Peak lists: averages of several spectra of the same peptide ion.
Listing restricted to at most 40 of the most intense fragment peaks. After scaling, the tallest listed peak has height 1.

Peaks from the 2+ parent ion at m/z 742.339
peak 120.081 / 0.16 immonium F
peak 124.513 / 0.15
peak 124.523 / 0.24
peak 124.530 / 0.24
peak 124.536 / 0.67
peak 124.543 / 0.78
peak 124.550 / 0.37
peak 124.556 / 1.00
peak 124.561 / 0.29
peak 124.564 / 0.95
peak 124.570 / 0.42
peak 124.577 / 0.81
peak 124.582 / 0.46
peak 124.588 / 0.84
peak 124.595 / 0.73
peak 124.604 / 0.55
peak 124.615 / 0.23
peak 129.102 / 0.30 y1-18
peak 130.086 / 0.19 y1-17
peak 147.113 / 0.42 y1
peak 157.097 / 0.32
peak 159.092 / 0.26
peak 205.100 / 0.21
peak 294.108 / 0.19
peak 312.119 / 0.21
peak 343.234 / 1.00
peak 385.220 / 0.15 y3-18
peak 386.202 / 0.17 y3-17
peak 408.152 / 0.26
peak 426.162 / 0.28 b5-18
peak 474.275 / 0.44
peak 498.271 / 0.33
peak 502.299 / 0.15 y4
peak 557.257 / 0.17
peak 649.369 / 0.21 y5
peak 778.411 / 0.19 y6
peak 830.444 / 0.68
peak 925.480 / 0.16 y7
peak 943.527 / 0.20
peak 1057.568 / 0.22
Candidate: SSDGPDFEFVQQK (prob. 90%)
Modified residues: none
Formula: C65H94N16O24
Intensity explained: 15%
Protein's organism: Escherichia coli

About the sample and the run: Sample species: Escherichia coli. Frag. method: HCD.